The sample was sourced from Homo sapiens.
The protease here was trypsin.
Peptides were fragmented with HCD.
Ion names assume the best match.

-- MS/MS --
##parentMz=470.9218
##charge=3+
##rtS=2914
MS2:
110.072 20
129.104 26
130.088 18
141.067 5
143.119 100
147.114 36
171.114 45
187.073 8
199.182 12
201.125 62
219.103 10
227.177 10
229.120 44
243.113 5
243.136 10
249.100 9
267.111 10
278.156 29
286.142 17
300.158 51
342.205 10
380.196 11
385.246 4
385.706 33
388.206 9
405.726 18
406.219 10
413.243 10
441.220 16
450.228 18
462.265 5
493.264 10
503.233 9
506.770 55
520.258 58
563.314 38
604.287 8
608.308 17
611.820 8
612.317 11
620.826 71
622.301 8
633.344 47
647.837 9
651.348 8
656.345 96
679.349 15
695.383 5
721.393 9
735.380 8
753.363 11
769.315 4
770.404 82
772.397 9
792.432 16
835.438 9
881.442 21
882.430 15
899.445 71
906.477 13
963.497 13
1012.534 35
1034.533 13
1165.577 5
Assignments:
  143.119 a2+
  656.345 y11++
  770.404 y6+
  620.826 y10++
  899.445 y7+
  201.125 int DL-CO
  520.258 y4+
  506.770 y8++
  300.158 int ADL
  633.344 y5+
  171.114 b2+
  229.120 int DL
  563.314 y9++
  147.114 y1+
  1012.534 y8+
  385.706 y6++
  278.156 y2+
  129.104 y1-H2O+
  110.072 immonium H
  450.228 y7++
  130.088 y1-NH3+
  286.142 b3+
  199.182 int LL-CO
  380.196 int LQ[Deamidated]H
  612.317 y10-NH3++
  267.111 int Q[Deamidated]H
  243.136 int LQ[Deamidated]
  413.243 int ADLL
  406.219 y3+
  227.177 int LL
  342.205 int DLL
  503.233 y4-NH3+
  647.837 y11-NH3++
  388.206 y3-H2O+
  187.073 int AD
  611.820 y10-H2O++
  243.113 int NQ
Top hit: VADLLQ[Deamidated]HINQMK, very strong, 99%
PTMs: deamidation on Q6
Monoisotopic mass: 1409.7337 Da
Share of listed intensity explained: 81%
Cleavages seen: 11 of 11
Source protein: Receptor-type tyrosine-protein phosphatase U (PTPRU, Q92729)
Neutral mass: 1409.744 Da
Order not shown by the fragments: none